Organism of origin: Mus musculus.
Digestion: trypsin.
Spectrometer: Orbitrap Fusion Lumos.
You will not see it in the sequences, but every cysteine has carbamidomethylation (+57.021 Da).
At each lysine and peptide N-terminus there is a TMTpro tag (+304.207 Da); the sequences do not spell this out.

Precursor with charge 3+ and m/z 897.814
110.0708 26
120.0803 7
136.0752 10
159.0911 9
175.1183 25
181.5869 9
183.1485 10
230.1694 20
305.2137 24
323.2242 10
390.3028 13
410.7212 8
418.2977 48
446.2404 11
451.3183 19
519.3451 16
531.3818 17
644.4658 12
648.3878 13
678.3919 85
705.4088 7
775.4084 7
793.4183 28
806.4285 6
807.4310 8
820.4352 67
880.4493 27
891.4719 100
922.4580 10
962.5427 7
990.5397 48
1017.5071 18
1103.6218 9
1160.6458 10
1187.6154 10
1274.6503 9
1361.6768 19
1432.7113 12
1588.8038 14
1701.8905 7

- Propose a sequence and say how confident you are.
  ITEGDAVIGVASSGLHSN[+0.9840]GFSLVR (99%)

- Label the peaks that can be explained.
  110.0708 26 imm(H)
120.0803 7 imm(F)
136.0752 10 none
159.0911 9 none
175.1183 25 y1
181.5869 9 none
183.1485 10 none
230.1694 20 none
305.2137 24 intact tag
323.2242 10 none
390.3028 13 a1
410.7212 8 none
418.2977 48 b1
446.2404 11 none
451.3183 19 none
519.3451 16 b2
531.3818 17 none
644.4658 12 none
648.3878 13 b3
678.3919 85 y6
705.4088 7 b4
775.4084 7 y7-H2O
793.4183 28 y7
806.4285 6 none
807.4310 8 none
820.4352 67 b5
880.4493 27 y8
891.4719 100 b6
922.4580 10 none
962.5427 7 a7
990.5397 48 b7
1017.5071 18 y9
1103.6218 9 b8
1160.6458 10 b9
1187.6154 10 y11
1274.6503 9 y12
1361.6768 19 y13
1432.7113 12 y14
1588.8038 14 y16
1701.8905 7 y17

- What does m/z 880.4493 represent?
  The ion y8 accounts for m/z 880.4493: the last 8 residues (SNGFSLVR), charge 1+.

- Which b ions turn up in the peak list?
  b1, b2, b3, b4, b5, b6, b7, b8 and b9.

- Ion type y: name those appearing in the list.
  y1, y6, y7, y8, y9, y11, y12, y13, y14, y16 and y17.

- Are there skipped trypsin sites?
  No missed sites.